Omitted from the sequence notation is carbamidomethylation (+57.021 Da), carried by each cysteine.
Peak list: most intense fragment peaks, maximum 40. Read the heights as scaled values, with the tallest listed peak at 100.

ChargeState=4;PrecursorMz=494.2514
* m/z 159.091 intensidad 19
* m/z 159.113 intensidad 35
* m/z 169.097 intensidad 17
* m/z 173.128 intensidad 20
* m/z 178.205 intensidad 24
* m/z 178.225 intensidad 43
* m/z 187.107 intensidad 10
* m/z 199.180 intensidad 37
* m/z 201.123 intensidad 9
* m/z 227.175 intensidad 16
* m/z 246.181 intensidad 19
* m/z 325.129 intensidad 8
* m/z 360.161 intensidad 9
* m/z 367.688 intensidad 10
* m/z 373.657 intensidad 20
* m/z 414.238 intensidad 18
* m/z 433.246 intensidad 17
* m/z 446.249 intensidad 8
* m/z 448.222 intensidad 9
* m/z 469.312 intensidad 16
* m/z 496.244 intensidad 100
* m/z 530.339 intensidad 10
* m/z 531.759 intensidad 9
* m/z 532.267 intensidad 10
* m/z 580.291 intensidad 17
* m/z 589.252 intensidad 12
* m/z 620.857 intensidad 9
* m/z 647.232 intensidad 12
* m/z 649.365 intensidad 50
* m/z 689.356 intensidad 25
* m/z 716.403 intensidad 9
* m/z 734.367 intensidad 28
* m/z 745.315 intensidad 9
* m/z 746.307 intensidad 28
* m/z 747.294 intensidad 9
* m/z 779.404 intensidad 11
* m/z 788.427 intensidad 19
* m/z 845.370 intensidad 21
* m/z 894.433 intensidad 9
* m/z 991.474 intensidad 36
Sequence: LLK[GG]WCPAPDCHHVVK - 0.99
PTMs: a diglycine remnant of ubiquitin on K3
Chemical formula: C88H136N26O22S2
Explained intensity: 50%
Cleavages seen: 9 of 14
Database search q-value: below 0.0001
Measured neutral mass: 1972.976 Da
Order not fixed by the main ion series: W4-C5, C10-H12, V14-K15
Annotation: {"496.244": "y8++", "199.180": "a2", "991.474": "y8", "746.307": "internal-PDCHHV", "173.128": "y3++", "246.181": "y2", "159.091": "immonium W", "169.097": "internal-PA", "580.291": "y10++", "469.312": "b3", "227.175": "b2", "647.232": "internal-PDCHH", "589.252": "internal-K[GG]WC", "779.404": "y6", "532.267": "b8-NH3++", "894.433": "y7", "531.759": "y9++", "448.222": "b6-NH3++"}

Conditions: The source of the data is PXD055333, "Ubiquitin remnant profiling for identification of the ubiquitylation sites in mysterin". The sample was obtained from Homo sapiens. Sample conditions: strain: HEK293T; material: cells; genotype: mysterin RZ finger mutant (H4509A) overexpression; extract: K-ε-GG ubiquitin remnant peptide enrichment. The protease used was trypsin. Note that the data were acquired on Orbitrap Fusion Lumos with HCD fragmentation.